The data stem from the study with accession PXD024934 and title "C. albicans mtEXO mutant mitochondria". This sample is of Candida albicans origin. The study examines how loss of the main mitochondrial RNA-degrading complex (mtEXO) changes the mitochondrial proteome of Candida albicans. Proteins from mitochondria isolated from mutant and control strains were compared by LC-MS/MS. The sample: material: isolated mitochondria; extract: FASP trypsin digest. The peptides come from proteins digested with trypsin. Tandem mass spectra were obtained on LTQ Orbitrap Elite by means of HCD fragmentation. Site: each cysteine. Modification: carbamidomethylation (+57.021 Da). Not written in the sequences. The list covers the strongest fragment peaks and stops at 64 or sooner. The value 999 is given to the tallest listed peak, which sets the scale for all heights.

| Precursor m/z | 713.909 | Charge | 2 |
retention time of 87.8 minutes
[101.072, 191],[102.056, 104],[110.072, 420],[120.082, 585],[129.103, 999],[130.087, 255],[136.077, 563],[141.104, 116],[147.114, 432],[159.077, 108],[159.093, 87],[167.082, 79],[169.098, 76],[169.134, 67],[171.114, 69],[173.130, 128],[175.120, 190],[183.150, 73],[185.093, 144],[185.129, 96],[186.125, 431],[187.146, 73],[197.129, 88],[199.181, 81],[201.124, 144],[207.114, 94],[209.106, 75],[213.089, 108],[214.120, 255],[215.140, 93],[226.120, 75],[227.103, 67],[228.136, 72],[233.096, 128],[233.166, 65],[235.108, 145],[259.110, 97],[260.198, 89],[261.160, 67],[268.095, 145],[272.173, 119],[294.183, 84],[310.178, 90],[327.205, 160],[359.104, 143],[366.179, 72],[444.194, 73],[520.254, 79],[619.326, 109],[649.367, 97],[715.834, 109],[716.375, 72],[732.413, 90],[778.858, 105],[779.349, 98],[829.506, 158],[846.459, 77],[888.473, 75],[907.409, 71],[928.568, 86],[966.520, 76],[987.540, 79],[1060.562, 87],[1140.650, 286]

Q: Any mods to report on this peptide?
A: No, none to report.

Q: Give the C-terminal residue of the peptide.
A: Lysine, symbol K.

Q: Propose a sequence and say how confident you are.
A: NVLLVTHLNEFK (99%)

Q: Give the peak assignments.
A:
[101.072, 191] [none],[102.056, 104] [E immonium],[110.072, 420] [H immonium],[120.082, 585] [F immonium],[129.103, 999] [y1-H2O],[130.087, 255] [y1-NH3],[136.077, 563] [none],[141.104, 116] [none],[147.114, 432] [y1],[159.077, 108] [none],[159.093, 87] [none],[167.082, 79] [none],[169.098, 76] [none],[169.134, 67] [none],[171.114, 69] [none],[173.130, 128] [none],[175.120, 190] [none],[183.150, 73] [none],[185.093, 144] [none],[185.129, 96] [none],[186.125, 431] [a2],[187.146, 73] [none],[197.129, 88] [none],[199.181, 81] [none],[201.124, 144] [none],[207.114, 94] [none],[209.106, 75] [none],[213.089, 108] [none],[214.120, 255] [b2],[215.140, 93] [none],[226.120, 75] [none],[227.103, 67] [none],[228.136, 72] [none],[233.096, 128] [none],[233.166, 65] [none],[235.108, 145] [none],[259.110, 97] [none],[260.198, 89] [none],[261.160, 67] [none],[268.095, 145] [none],[272.173, 119] [none],[294.183, 84] [y2],[310.178, 90] [b3-NH3],[327.205, 160] [b3],[359.104, 143] [none],[366.179, 72] [none],[444.194, 73] [none],[520.254, 79] [none],[619.326, 109] [none],[649.367, 97] [none],[715.834, 109] [none],[716.375, 72] [none],[732.413, 90] [none],[778.858, 105] [none],[779.349, 98] [none],[829.506, 158] [none],[846.459, 77] [none],[888.473, 75] [none],[907.409, 71] [none],[928.568, 86] [none],[966.520, 76] [none],[987.540, 79] [y8],[1060.562, 87] [none],[1140.650, 286] [none]